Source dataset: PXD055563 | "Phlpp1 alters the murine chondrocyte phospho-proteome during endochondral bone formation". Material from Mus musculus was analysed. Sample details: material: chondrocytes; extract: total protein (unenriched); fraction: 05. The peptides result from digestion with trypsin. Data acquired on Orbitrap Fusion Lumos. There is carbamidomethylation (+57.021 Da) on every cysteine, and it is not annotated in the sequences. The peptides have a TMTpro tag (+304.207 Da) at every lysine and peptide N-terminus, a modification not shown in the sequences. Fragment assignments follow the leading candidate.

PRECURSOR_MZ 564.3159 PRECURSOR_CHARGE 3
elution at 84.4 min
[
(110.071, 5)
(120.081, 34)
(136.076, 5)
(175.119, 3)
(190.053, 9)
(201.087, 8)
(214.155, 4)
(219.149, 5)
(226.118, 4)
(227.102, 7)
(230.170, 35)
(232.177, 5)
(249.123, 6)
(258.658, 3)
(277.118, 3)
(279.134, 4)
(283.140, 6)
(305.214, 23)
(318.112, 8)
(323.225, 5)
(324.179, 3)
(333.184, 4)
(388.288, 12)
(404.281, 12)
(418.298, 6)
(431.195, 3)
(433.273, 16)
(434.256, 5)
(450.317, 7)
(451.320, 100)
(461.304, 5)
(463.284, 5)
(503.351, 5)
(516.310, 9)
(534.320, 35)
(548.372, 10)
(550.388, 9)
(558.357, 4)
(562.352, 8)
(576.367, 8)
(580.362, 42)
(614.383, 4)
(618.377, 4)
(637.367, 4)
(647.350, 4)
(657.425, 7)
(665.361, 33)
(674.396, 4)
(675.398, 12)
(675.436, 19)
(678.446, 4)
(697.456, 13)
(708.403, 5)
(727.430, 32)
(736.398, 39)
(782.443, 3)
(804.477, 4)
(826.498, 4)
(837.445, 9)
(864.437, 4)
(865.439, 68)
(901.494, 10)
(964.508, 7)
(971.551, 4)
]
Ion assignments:
ion	m/z
Imm-F	120.081
internal AE	201.087
internal FE-CO	249.123
internal FE	277.118
intact tag	305.214
internal MAEV	431.195
b1+	433.273
y1+	451.320
b2-H2O+	516.310
b2+	534.320
y2-H2O+	562.352
y2+	580.362
a3+	637.367
b3-H2O+	647.350
b3+	665.361
a4+	708.403
y3+	727.430
b4+	736.398
y4+	826.498
a5+	837.445
b5+	865.439
b6+	964.508
Match: QTMAEVFEK - 99%
PTMs: only the fixed ones; Formula: C63[13C]14H125N13[15N]4O22S; Error: +0.1 ppm; Matched intensity: 62%; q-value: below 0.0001; Organism: Mus musculus; Observed mass: 1689.926 Da; Order not fixed by the main ion series: none